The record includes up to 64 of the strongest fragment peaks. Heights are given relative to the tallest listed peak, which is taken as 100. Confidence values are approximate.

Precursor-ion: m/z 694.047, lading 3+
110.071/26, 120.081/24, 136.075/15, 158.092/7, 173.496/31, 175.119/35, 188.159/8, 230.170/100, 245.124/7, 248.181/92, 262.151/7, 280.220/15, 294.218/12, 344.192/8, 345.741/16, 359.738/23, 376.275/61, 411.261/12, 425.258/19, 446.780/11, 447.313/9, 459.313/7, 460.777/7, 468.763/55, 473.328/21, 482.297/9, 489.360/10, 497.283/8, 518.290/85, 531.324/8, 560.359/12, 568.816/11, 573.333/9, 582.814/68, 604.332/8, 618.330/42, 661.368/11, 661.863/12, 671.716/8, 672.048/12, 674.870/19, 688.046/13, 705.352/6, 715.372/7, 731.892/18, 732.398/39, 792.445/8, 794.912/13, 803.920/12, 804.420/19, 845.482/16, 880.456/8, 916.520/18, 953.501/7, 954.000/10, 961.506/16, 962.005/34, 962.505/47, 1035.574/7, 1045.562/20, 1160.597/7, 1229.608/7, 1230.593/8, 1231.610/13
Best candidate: (tmt)-K(tmt)MMADEALNSGLVSR
Match confidence: 0.99
Runners-up: none close
Molecular formula: C82[13C]8H156N22[15N]2O27S2 | Monoisotopic mass: 2079.1222 Da | Matched intensity: 49% | Cleavages seen: 13 of 14
Fragment ions: 158.092: y1-17; 175.119: y1; 230.170: cleaved tag; 245.124: y2-17; 262.151: y2; 294.218: b1^2; 344.192: y3-17; 359.738: b2^2; 425.258: b3^2; 460.777: b4^2; 518.290: b5^2; 531.324: y5; 582.814: b6^2; 618.330: b7^2; 674.870: b8^2; 688.046: parent-18^3; 715.372: y7-17; 731.892: b9^2; 732.398: y7; 794.912: b11-18^2; 803.920: b11^2; 804.420: b11^2 13C; 845.482: y8; 916.520: y9; 1035.574: b5; 1045.562: y10; 1160.597: y11

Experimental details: Source organism: Sus scrofa domesticus. Sample conditions: strain: Large White; material: myocardial tissue. For digestion, trypsin was used. Fragment spectra were generated by HCD and measured on Orbitrap Fusion.